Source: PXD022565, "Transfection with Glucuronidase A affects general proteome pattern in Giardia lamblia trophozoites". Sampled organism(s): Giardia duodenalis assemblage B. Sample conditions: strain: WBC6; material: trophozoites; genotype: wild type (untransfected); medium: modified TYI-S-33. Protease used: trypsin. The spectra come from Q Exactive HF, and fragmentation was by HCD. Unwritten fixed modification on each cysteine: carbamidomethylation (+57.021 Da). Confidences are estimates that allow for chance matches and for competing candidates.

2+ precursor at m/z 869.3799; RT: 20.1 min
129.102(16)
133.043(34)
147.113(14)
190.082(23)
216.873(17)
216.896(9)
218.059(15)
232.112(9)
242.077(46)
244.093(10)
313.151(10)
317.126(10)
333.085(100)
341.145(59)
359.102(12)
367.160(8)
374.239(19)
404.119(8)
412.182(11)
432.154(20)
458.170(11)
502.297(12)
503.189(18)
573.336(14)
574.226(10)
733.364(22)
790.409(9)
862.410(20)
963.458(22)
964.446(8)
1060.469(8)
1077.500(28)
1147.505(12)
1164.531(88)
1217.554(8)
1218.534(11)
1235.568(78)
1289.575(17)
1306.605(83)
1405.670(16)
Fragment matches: 147.113 y1; 374.239 y3; 502.297 y4; 573.336 y5; 733.364 y6; 862.410 y7; 963.458 y8; 1077.500 y9; 1164.531 y10; 1235.568 y11; 1306.605 y12; 1405.670 y13; 333.085 b3; 432.154 b4; 503.189 b5; 574.226 b6; 129.102 y1-18; 1060.469 y9-17; 1147.505 y10-17; 1217.554 y11-18; 1218.534 y11-17; 1289.575 y12-17; 218.059 GC internal; 317.126 GCV internal; 133.043 imm(C(cam))
Peptide candidates:
* DGCVAASNTECAQNLK, probability 0.99
Elemental formula: C67H112N22O28S2 | Theoretical neutral mass: 1736.7458 Da | Backbone bonds with an ion: 12 of 15 | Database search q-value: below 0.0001 | Measured neutral mass: 1736.745 Da | Residues the ladder does not order: D1-C3, N14-L15